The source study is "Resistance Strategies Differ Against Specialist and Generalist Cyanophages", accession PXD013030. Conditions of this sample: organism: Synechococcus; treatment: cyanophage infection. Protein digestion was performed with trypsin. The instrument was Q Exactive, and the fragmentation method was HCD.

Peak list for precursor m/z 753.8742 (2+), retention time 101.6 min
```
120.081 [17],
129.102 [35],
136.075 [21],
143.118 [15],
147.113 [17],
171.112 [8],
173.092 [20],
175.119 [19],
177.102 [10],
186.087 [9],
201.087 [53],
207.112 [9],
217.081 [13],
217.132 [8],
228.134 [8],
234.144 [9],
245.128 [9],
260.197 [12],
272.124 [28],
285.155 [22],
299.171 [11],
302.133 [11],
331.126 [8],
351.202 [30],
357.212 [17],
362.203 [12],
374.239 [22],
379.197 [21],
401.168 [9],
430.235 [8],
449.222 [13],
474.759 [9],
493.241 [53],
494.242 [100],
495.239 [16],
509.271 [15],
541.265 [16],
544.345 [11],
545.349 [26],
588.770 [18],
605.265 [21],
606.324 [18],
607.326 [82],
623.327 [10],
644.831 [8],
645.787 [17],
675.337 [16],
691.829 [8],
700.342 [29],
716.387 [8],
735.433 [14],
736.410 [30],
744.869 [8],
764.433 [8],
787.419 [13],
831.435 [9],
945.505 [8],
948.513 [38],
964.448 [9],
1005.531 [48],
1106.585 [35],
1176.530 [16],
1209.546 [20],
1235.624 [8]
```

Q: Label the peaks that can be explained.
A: b2+ 201.087, y11+ 1005.531, y10+ 948.513, y12+ 1106.585, y1-H2O+ 129.102, b3+ 272.124, a2+ 173.092, y1+ 147.113, imm(F) 120.081, y5+ 509.271, y4+ 362.203, internal AET 302.133, y10++ 474.759, b4+ 401.168, y14-H2O++ 644.831, y13+ 1235.624, p-H2O++ 744.869, y8+ 764.433

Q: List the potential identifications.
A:
1. AEAETGPSGVVFGGTK, probability 99%

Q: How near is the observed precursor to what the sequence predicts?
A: Computed m/z 753.8754, giving -1.6 ppm error.

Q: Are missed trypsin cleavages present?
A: None.